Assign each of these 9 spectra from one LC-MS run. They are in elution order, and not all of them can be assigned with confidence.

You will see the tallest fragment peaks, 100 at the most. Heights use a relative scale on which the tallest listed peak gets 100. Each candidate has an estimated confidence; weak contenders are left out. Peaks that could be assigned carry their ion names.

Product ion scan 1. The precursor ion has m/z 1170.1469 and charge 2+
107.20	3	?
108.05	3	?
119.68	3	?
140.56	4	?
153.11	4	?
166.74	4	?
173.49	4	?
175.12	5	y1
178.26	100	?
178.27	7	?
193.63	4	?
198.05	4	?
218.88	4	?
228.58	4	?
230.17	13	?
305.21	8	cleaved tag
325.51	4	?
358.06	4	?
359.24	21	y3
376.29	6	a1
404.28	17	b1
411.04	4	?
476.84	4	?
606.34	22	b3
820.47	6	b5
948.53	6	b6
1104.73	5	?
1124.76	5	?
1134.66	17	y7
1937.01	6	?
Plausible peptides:
#1 [+304.2071]-VSDLTQAAN[+0.9840]K[+304.2071]NNDALR [0.75]

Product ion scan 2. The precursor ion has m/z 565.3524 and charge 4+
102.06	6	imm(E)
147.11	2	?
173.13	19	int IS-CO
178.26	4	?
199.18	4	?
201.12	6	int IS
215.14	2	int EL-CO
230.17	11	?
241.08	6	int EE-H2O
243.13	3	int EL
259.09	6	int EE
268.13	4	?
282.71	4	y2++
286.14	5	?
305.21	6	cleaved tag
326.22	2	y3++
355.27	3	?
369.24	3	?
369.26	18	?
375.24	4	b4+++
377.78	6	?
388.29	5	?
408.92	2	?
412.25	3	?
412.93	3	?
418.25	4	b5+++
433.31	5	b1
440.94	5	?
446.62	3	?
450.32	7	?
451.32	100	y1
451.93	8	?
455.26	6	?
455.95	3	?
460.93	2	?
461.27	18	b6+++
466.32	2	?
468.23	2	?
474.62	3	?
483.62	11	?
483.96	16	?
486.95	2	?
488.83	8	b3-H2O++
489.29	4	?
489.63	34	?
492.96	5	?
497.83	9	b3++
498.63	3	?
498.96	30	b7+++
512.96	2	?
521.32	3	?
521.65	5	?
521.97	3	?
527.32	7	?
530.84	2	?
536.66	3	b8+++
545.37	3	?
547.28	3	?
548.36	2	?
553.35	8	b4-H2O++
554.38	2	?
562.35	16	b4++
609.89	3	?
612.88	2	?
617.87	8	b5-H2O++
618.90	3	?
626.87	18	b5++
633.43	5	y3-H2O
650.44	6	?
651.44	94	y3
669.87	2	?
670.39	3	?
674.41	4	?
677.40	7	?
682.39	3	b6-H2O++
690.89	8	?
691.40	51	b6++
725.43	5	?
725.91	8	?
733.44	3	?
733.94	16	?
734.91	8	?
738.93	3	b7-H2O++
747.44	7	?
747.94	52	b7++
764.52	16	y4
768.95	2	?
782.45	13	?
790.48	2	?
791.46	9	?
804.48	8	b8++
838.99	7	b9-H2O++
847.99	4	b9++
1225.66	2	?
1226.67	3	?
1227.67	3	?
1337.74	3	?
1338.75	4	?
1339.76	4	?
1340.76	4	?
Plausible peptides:
#1 [+304.2071]-KK[+304.2071]EEEELISLK[+304.2071] [0.85]
#2 K[+304.2071]K[+304.2071]EEEELISLK[+304.2071] [0.10]
Elemental formula: C83[13C]21H179N17[15N]6O30; Precursor mass error: +4.0 ppm; Backbone bonds with an ion: 9 of 10; Protein's organism: Mus musculus

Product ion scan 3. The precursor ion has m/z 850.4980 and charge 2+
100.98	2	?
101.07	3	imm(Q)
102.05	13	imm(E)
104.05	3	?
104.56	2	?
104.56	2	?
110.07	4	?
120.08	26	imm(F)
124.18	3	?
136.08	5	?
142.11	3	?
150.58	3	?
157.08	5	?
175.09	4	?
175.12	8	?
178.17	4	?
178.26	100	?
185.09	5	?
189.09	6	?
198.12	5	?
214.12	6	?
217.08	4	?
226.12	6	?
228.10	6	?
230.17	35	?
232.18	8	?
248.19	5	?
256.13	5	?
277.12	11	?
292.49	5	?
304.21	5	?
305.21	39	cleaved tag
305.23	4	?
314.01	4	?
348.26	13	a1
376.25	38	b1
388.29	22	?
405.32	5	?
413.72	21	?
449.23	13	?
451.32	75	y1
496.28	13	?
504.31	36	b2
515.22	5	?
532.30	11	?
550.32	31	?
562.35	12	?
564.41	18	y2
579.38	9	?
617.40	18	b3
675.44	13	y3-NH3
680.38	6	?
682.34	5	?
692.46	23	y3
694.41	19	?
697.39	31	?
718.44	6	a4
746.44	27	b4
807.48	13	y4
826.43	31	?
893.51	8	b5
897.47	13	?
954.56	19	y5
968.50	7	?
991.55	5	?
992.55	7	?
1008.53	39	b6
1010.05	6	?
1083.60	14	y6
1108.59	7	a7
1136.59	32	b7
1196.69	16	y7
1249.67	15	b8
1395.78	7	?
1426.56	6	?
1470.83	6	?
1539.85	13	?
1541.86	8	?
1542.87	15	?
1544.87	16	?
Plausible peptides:
#1 [+304.2071]-AQLEFN[+0.9840]QIK[+304.2071] [0.99]
Elemental formula: C65[13C]14H128N14[15N]4O22; Precursor mass error: +0.8 ppm; Backbone bonds with an ion: 8 of 8

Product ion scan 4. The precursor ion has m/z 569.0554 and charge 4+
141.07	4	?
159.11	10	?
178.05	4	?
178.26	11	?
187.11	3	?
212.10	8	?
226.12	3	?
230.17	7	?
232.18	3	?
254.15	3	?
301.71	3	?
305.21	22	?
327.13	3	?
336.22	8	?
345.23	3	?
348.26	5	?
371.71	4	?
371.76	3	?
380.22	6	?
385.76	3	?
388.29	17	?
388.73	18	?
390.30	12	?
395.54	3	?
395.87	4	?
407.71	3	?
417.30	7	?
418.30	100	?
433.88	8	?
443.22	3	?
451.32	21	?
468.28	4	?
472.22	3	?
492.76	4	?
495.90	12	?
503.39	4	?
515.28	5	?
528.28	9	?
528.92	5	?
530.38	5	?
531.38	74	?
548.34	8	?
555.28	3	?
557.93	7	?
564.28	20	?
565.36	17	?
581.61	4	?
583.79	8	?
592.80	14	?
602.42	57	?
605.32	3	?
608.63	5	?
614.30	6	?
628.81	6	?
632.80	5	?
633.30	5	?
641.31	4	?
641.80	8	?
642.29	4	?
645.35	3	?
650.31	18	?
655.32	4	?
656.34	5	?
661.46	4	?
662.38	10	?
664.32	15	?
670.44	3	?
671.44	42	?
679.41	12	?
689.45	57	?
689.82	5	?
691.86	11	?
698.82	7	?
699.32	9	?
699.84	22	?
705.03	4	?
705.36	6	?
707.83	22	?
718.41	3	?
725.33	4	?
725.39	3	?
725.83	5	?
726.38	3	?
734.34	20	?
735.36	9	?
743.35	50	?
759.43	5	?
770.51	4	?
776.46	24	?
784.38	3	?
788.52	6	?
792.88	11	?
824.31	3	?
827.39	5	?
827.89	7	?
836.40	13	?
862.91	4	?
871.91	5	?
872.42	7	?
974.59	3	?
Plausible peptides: no confident match

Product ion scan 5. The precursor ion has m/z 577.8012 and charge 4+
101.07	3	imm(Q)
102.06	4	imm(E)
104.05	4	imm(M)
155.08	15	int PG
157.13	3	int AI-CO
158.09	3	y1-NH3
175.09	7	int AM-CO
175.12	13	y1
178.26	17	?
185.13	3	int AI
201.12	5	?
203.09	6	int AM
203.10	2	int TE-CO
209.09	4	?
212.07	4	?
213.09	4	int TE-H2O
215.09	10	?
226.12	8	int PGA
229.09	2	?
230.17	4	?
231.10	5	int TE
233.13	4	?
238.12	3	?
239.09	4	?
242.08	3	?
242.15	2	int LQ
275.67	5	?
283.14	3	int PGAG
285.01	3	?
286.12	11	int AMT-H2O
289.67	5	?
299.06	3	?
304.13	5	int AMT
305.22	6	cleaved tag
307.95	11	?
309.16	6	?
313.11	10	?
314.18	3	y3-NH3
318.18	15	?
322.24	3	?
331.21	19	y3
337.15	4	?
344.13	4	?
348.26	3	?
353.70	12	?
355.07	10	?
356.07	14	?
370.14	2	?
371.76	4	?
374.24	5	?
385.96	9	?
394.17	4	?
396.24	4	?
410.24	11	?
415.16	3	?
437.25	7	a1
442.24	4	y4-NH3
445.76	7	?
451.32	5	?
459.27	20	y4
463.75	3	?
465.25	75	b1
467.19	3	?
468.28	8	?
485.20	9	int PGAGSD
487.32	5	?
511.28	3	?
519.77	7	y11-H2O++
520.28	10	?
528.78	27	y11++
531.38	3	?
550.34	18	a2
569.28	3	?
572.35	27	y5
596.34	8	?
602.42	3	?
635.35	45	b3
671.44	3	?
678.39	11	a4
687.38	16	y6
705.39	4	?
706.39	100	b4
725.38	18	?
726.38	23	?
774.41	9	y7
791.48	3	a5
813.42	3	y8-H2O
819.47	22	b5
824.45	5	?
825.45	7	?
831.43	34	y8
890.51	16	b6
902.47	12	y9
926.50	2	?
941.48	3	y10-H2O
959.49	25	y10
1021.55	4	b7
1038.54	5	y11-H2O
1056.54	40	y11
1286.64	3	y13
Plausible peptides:
#1 [+304.2071]-C[+57.0215]IGAIAMTEPGAGSDLQGVR at M+1 [0.99]
Elemental formula: C90[13C]7H164N26[15N]2O32S2; Backbone bonds with an ion: 16 of 19; Protein's organism: Mus musculus

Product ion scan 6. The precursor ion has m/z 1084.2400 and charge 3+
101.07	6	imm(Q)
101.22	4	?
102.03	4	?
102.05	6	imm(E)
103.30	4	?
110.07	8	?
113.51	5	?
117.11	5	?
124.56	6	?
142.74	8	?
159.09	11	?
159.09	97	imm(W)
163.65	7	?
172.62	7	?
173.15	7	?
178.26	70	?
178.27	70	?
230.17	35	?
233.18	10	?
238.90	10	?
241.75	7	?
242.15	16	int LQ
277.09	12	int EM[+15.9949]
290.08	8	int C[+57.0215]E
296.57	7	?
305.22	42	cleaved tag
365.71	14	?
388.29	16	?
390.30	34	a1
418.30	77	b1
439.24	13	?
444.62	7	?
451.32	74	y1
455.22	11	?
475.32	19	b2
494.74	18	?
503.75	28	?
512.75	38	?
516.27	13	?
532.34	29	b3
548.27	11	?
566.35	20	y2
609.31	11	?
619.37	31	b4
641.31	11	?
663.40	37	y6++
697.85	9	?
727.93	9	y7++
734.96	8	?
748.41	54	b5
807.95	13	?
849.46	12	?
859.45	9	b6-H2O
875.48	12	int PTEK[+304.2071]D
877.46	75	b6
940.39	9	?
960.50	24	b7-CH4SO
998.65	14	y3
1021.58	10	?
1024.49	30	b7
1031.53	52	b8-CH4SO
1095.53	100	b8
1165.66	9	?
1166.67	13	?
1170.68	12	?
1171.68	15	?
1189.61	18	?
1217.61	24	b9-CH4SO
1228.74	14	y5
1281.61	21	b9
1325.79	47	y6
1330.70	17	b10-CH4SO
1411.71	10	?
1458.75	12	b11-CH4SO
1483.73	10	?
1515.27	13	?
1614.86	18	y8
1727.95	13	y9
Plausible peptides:
#1 [+304.2071]-IGGSEEM[+15.9949]AWLQIC[+57.0215]EPTEK[+304.2071]DK[+304.2071] at M+1 [0.99]
Elemental formula: C123[13C]21H232N28[15N]6O45S2; Backbone bonds with an ion: 17 of 19; Protein's organism: Mus musculus

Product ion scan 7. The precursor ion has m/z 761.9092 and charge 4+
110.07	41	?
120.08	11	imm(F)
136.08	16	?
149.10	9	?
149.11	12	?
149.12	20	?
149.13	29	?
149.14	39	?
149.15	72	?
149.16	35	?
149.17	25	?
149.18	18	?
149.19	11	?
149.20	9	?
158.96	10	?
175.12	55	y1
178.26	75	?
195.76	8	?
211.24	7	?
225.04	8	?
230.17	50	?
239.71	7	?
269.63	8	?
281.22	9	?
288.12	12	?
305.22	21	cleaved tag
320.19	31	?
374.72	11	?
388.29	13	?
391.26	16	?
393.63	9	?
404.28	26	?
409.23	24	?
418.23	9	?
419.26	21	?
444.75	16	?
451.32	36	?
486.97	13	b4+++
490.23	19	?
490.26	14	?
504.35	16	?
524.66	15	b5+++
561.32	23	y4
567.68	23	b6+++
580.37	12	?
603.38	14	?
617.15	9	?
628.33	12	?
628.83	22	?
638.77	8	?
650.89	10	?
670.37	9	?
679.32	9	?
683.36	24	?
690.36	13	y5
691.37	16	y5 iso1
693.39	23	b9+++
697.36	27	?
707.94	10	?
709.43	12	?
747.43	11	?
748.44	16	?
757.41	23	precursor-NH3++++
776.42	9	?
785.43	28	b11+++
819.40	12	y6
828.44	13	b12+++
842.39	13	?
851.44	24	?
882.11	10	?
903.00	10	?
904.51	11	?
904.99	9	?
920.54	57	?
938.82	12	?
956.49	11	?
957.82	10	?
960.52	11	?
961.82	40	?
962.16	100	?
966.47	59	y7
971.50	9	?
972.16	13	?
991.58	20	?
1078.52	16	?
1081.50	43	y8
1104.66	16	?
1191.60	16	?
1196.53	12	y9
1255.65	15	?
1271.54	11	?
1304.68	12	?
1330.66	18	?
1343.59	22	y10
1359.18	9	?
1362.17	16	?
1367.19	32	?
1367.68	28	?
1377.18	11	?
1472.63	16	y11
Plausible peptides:
#1 [+304.2071]-K[+304.2071]EC[+57.0215]K[+304.2071]IEFDDFEEC[+57.0215]LLR at M+1 [0.99]
Elemental formula: C116[13C]21H218N26[15N]6O40S2; Backbone bonds with an ion: 10 of 15; Protein's organism: Mus musculus

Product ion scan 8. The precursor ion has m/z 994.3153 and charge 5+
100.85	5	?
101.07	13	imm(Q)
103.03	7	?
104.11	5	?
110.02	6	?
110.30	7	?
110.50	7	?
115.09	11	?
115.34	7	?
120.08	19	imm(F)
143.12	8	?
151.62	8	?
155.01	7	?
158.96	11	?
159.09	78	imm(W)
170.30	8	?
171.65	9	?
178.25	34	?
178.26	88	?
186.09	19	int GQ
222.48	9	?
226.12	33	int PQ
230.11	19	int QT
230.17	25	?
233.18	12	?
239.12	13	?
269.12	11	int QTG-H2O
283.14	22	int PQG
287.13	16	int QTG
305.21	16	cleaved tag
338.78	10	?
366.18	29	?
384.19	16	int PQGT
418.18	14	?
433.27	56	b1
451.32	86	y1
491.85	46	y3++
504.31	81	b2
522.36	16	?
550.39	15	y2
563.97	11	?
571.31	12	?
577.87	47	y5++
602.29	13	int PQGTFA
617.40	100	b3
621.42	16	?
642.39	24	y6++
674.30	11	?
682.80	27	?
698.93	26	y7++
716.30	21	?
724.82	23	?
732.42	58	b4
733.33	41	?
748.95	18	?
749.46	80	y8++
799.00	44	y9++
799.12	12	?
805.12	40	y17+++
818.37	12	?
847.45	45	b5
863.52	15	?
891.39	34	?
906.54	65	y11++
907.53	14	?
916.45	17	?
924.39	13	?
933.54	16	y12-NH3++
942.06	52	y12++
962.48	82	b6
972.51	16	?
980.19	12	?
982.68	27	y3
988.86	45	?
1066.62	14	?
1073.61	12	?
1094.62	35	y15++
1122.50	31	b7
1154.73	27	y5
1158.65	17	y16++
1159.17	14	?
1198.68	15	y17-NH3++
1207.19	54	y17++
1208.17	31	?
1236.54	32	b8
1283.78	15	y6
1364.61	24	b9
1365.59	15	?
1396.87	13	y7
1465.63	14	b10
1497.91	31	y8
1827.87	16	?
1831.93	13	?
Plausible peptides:
#1 [+304.2071]-QAIDDDC[+57.0215]NQTGQM[+15.9949]TAGLLDWPQGTFASQVTLEGDK[+304.2071]VK[+304.2071] at M+1 [0.45]
#2 [+304.2071]-QAIDDDC[+57.0215]NQTGQMTAGLLDW[+15.9949]PQGTFASQVTLEGDK[+304.2071]VK[+304.2071] at M+1 [0.40]

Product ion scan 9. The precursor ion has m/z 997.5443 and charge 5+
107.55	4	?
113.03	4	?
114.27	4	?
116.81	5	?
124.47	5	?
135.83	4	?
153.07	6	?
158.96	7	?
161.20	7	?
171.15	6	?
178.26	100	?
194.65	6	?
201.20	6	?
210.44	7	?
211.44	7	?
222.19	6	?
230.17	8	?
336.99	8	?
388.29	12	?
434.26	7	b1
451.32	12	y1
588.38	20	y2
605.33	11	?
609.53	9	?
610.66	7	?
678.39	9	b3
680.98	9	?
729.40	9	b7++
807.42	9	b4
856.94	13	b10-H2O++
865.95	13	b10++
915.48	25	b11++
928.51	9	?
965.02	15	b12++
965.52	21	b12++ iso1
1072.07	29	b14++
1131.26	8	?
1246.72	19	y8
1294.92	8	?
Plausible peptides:
#1 [+304.2071]-EMIESMK[+304.2071]EGSVVVDLAAEAGGNFETTK[+304.2071]PGELYVHK[+304.2071] at M+1 [0.85]
Elemental formula: C196[13C]28H361N45[15N]8O68S2; Backbone bonds with an ion: 11 of 34; Protein's organism: Mus musculus

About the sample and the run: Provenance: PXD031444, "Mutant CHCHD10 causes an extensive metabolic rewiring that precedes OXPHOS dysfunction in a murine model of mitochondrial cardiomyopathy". The sample was prepared from Mus musculus. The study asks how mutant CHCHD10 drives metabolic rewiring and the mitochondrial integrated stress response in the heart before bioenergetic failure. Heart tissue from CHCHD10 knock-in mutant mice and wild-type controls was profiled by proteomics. Sample conditions: material: heart. Digestion was done with trypsin. Peptides were fragmented with HCD and the spectra were recorded on Orbitrap Fusion Lumos.